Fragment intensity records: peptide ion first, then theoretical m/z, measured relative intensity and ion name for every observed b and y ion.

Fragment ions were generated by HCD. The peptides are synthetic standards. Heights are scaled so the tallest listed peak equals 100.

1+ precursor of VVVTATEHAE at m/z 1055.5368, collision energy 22
356.156 Th / 55.0 "y3", 485.199 Th / 19.0 "y4", 586.247 Th / 17.0 "y5", 657.284 Th / 12.0 "y6", 700.388 Th / 12.0 "b7", 758.332 Th / 25.0 "y7", 837.446 Th / 80.0 "b8", 857.400 Th / 16.0 "y8", 908.484 Th / 100.0 "b9"

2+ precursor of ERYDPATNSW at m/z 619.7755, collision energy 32
205.097 Th / 48.0 "y1", 286.151 Th / 5.0 "b2", 292.129 Th / 42.0 "y2", 331.151 Th / 4.0 "b5^2+", 366.669 Th / 4.0 "b6^2+", 406.172 Th / 3.0 "y3", 417.193 Th / 4.0 "b7^2+", 449.214 Th / 3.0 "b3", 474.215 Th / 2.0 "b8^2+", 507.220 Th / 1.0 "y4",
517.731 Th / 8.0 "b9^2+", 564.241 Th / 100.0 "b4", 661.294 Th / 9.0 "b5", 675.310 Th / 4.0 "y6", 732.331 Th / 48.0 "b6", 790.337 Th / 2.0 "y7", 833.379 Th / 27.0 "b7", 947.422 Th / 34.0 "b8", 1034.454 Th / 24.0 "b9"

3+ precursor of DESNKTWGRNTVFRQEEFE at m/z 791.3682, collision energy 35
148.060 Th / 39.8 "y1", 245.077 Th / 83.7 "b2", 295.129 Th / 33.7 "y2", 332.109 Th / 14.3 "b3", 446.152 Th / 2.0 "b4", 537.752 Th / 3.1 "b9^2+", 574.247 Th / 2.0 "b5", 645.297 Th / 4.1 "b11^2+", 727.855 Th / 3.1 "y11^2+", 756.365 Th / 32.6 "y12^2+",
837.374 Th / 7.1 "y6", 846.416 Th / 3.1 "b14^2+", 849.405 Th / 54.1 "y13^2+", 899.929 Th / 100.0 "y14^2+", 963.977 Th / 38.8 "y15^2+", 974.967 Th / 4.1 "b16^2+", 984.442 Th / 17.3 "y7", 1020.998 Th / 20.4 "y16^2+", 1039.488 Th / 11.2 "b17^2+", 1064.514 Th / 42.8 "y17^2+",
1083.510 Th / 8.2 "y8", 1184.558 Th / 3.1 "y9", 1298.601 Th / 5.1 "y10"

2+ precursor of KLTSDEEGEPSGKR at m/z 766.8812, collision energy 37
175.119 Th / 34.0 "y1", 242.186 Th / 22.0 "b2", 343.234 Th / 9.0 "b3", 544.320 Th / 90.0 "y5", 646.292 Th / 8.0 "y12^2+", 673.363 Th / 7.0 "y6", 730.384 Th / 53.0 "y7", 859.427 Th / 39.0 "y8", 988.469 Th / 49.0 "y9", 1103.496 Th / 30.0 "y10",
1190.528 Th / 58.0 "y11", 1291.576 Th / 100.0 "y12", 1404.660 Th / 35.0 "y13"

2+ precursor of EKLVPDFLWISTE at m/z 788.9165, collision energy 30
148.060 Th / 65.0 "y1", 249.108 Th / 100.0 "y2", 258.145 Th / 38.0 "b2", 336.140 Th / 44.0 "y3", 371.229 Th / 36.0 "b3", 449.224 Th / 10.0 "y4", 470.297 Th / 81.0 "b4", 471.768 Th / 4.0 "b8^2+", 564.808 Th / 6.0 "b9^2+", 635.304 Th / 13.0 "y5",
682.377 Th / 4.0 "b6", 829.445 Th / 12.0 "b7", 942.529 Th / 44.0 "b8", 1107.536 Th / 16.0 "y9", 1128.609 Th / 36.0 "b9", 1241.693 Th / 23.0 "b10", 1328.725 Th / 7.0 "b11"

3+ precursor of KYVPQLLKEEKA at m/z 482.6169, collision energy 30
218.150 Th / 8.0 "y2", 292.166 Th / 3.0 "b2", 302.669 Th / 5.0 "y5^2+", 308.676 Th / 9.0 "b5^2+", 347.193 Th / 6.0 "y3", 359.211 Th / 5.0 "y6^2+", 391.234 Th / 19.0 "b3", 476.235 Th / 6.0 "y4", 488.287 Th / 8.0 "b4", 528.308 Th / 100.0 "y9^2+",
577.843 Th / 23.0 "y10^2+", 604.330 Th / 18.0 "y5", 614.850 Th / 3.0 "b10^2+", 616.345 Th / 20.0 "b5", 659.374 Th / 12.0 "y11^2+", 678.898 Th / 6.0 "b11^2+", 717.414 Th / 18.0 "y6", 729.429 Th / 9.0 "b6", 830.498 Th / 9.0 "y7", 842.513 Th / 3.0 "b7",
1055.609 Th / 13.0 "y9"

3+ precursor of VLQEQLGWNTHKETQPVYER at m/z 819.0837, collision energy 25
175.119 Th / 7.0 "y1", 213.160 Th / 33.0 "b2", 304.162 Th / 1.0 "y2", 341.218 Th / 29.0 "b3", 467.225 Th / 3.0 "y3", 470.261 Th / 14.0 "b4", 566.293 Th / 1.0 "y4", 575.299 Th / 8.0 "y9^2+", 598.320 Th / 15.0 "b5", 643.828 Th / 6.0 "y10^2+",
663.346 Th / 26.0 "y5", 694.352 Th / 7.0 "y11^2+", 711.404 Th / 18.0 "b6", 717.878 Th / 2.0 "b12^2+", 751.373 Th / 19.0 "y12^2+", 768.425 Th / 4.0 "b7", 782.399 Th / 8.0 "b13^2+", 791.405 Th / 7.0 "y6", 832.923 Th / 7.0 "b14^2+", 844.413 Th / 21.0 "y13^2+",
872.924 Th / 100.0 "y14^2+", 892.452 Th / 9.0 "y7", 896.952 Th / 10.0 "b15^2+", 929.466 Th / 56.0 "y15^2+", 954.504 Th / 2.0 "b8", 993.495 Th / 36.0 "y16^2+", 995.013 Th / 2.0 "b17^2+", 1021.495 Th / 9.0 "y8", 1058.016 Th / 75.0 "y17^2+", 1068.547 Th / 1.0 "b9",
1122.046 Th / 55.0 "y18^2+", 1141.066 Th / 2.0 "b19^2+", 1149.590 Th / 4.0 "y9", 1169.595 Th / 2.0 "b10", 1178.588 Th / 4.0 "y19^2+", 1306.654 Th / 2.0 "b11", 1387.696 Th / 1.0 "y11", 1501.739 Th / 1.0 "y12"

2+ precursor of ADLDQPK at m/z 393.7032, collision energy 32
147.113 Th / 10.0 "y1", 187.071 Th / 25.0 "b2", 244.166 Th / 100.0 "y2", 300.671 Th / 1.0 "y5^2+", 372.224 Th / 9.0 "y3", 487.251 Th / 41.0 "y4", 600.335 Th / 55.0 "y5", 715.362 Th / 37.0 "y6"

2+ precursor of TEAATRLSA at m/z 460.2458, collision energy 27
177.087 Th / 3.9 "y2", 231.098 Th / 40.3 "b2", 302.135 Th / 7.8 "b3", 373.172 Th / 1.3 "b4", 446.272 Th / 2.6 "y4", 547.320 Th / 13.0 "y5", 618.357 Th / 24.7 "y6", 689.394 Th / 100.0 "y7", 743.405 Th / 2.6 "b7", 818.437 Th / 3.9 "y8"

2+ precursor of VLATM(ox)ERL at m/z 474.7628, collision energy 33
213.160 Th / 39.0 "b2", 284.197 Th / 3.0 "b3", 288.203 Th / 4.0 "y2", 333.168 Th / 7.0 "y5^2+", 368.687 Th / 3.0 "y6^2+", 417.246 Th / 6.0 "y3", 425.229 Th / 2.0 "y7^2+", 564.281 Th / 11.0 "y4", 665.329 Th / 31.0 "y5", 736.366 Th / 100.0 "y6",
849.450 Th / 18.0 "y7"

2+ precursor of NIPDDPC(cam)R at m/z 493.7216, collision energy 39
175.119 Th / 11.0 "y1", 228.134 Th / 3.0 "b2", 335.150 Th / 2.0 "y2", 380.158 Th / 5.0 "y6^2+", 432.202 Th / 100.0 "y3", 547.229 Th / 13.0 "y4", 662.256 Th / 11.0 "y5", 759.309 Th / 22.0 "y6"